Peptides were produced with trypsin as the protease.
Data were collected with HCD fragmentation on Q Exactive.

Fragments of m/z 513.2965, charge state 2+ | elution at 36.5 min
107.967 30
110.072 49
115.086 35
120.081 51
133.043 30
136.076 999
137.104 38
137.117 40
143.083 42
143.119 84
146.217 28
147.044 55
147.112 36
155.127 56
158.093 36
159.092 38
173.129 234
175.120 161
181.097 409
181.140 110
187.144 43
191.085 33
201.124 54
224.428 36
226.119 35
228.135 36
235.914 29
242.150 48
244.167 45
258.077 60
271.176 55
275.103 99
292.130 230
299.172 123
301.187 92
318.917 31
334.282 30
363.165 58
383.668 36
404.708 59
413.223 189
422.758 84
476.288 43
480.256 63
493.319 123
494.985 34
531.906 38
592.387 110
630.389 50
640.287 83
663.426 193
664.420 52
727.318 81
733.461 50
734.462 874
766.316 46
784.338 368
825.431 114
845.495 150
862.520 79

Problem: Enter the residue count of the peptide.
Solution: 9 residues long.

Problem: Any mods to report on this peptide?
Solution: Yes. Modification list: a heavy SILAC label on R9.

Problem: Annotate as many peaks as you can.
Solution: y1 (181.14), y4 (493.32), y5 (592.39), y6 (663.43), y7 (734.46), y8 (862.52), b2 (292.13), b3 (363.17), y4-NH3 (476.29), y8-NH3 (845.50), b2-NH3 (275.10), internal AA-CO (115.09), internal AA (143.08), internal VQ (228.14), internal AAV (242.15), internal AVQ (299.17), immonium Y (136.08)

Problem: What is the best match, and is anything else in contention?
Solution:
#1 YQAAVQALR[Label:13C(6)] | 99%

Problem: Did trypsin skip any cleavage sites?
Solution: None were missed.

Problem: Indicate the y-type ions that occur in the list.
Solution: y1, y4, y5, y6, y7 and y8.

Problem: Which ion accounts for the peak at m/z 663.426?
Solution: mz=663.426; ion=y6; description=the last 6 residues (AVQALR), charge 1+

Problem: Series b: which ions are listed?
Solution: b2 and b3.